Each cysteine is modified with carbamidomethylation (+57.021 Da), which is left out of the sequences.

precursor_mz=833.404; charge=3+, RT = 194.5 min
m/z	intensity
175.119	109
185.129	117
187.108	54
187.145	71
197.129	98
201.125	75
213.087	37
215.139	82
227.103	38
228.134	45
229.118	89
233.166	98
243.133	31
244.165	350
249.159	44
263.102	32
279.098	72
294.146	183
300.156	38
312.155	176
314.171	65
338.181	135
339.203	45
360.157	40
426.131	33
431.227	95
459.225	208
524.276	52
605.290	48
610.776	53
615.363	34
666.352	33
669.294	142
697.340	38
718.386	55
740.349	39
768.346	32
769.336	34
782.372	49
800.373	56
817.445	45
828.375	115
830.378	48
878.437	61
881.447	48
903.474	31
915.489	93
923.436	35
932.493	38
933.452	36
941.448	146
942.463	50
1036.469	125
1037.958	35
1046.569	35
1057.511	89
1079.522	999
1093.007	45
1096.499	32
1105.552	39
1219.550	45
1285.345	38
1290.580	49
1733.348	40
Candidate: VTHPDFMLYDALDVVLYM[Oxidation]DPK (confidence 99%)
Mods: oxidation on M18; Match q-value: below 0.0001; Source protein: Glutathione S-transferase class-mu 26 kDa isozyme (A0A5K4F8U1); Position in protein: 148-168; Protein's organism: Schistosoma mansoni; Precursor neutral mass: 2497.190 Da; Residues the ladder does not order: V1-T2, P4-F6, Y9-D10, L12-V14, Y17-D19, P20-K21
Annotated peaks: 244.165 y2 | 941.448 b8 | 669.294 y5 | 338.181 b3 | 828.375 b7 | 201.125 b2 | 314.171 int DVV | 800.373 b14-18(2+) | 782.372 y6 | 1290.580 b11 | 881.447 y7 | 817.445 y7-64 | 1219.550 b10 | 360.157 int PDF | 300.156 int DAL | 697.340 b6 | 923.436 b8-18

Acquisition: Sample: Schistosoma mansoni. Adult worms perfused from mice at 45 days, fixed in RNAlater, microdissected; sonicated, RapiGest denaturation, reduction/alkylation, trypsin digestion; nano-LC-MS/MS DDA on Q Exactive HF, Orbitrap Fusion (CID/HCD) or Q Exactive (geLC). Cleaved with trypsin.